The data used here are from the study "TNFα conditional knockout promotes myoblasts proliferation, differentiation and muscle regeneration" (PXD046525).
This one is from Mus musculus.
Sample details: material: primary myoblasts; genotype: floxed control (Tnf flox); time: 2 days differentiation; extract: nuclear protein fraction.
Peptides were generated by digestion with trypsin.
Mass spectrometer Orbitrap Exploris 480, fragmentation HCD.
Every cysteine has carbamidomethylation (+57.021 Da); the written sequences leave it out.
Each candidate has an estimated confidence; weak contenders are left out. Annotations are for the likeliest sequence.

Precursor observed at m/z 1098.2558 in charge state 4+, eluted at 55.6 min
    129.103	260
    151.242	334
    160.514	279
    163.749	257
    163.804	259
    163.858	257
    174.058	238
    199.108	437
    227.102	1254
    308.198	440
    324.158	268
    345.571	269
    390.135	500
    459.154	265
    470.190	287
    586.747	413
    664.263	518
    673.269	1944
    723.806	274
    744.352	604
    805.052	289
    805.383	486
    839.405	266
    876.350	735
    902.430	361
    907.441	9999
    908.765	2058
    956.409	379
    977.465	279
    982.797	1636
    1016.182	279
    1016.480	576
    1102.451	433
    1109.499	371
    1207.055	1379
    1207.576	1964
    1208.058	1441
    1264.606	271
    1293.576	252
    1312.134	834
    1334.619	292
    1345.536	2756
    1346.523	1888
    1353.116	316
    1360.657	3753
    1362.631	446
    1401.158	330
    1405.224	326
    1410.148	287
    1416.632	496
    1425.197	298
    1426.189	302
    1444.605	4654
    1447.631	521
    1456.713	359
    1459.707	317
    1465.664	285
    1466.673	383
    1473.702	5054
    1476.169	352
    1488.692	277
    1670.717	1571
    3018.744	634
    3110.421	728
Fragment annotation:
mz,ion
744.352,y13^2
1207.055,y22^2
805.052,y22^3
1312.134,y24^2 +PL
1360.657,y25^2 +P
907.441,y25^3
1425.197,y26^2 +E
1473.702,y27^2 +P
982.797,y27^3
174.058,b1 +[+42.0106]-M
390.135,b3 +DT
876.350,b7
1102.451,b9 +PE
1345.536,b11 +NE
673.269,b11^2
1444.605,b12 +V
1670.717,b14 +PE
129.103,y1-H2O
459.154,b4-H2O
664.263,b11-H2O^2
199.108,internal-PE-CO
227.102,internal-PE
308.198,internal-PPL
324.158,internal-PEP
470.190,internal-PENE
805.383,y22^3 M+1
Possible sequences:
1. [+42.0106]-MDTSENRPENEVPEPPLPVADQVSNDERPEGGAEEEEKK | 90%
PTMs: acetylation on the N-terminus
Precursor mass error: +2.6 ppm
Explained intensity: 68%
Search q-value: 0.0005
Protein: Apoptotic chromatin condensation inducer in the nucleus (Acin1, Q9JIX8)
Position in protein: 774-812
Organism: Mus musculus
Measured neutral mass: 4388.994 Da
Residues the ladder does not order: D2-T3, S4-R7, P8-E9, N10-E11, P16-L17, P18-D26, E27-K39